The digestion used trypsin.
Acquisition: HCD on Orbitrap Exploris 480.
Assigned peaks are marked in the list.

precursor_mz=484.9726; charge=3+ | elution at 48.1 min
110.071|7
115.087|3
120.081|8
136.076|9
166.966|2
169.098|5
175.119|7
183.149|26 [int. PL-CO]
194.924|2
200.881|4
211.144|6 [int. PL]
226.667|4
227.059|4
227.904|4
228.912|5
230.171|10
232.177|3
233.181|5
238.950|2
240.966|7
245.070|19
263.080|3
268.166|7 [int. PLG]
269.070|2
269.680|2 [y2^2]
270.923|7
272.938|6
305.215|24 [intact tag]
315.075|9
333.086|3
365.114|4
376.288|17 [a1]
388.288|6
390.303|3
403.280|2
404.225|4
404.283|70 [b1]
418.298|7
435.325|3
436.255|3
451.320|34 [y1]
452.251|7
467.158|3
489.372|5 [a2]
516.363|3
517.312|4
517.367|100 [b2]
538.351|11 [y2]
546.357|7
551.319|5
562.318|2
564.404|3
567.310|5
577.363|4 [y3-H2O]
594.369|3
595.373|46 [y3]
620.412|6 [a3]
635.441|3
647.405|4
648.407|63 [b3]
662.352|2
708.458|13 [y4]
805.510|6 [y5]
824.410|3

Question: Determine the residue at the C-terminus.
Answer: Lysine, K.

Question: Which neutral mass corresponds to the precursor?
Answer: First m/z − 1.00728, then × 3: 1451.896 Da.

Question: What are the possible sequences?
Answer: (+304.21)-VIMPLGSK(+304.21)
Confidence: firm, 99%
Alternative assignments: none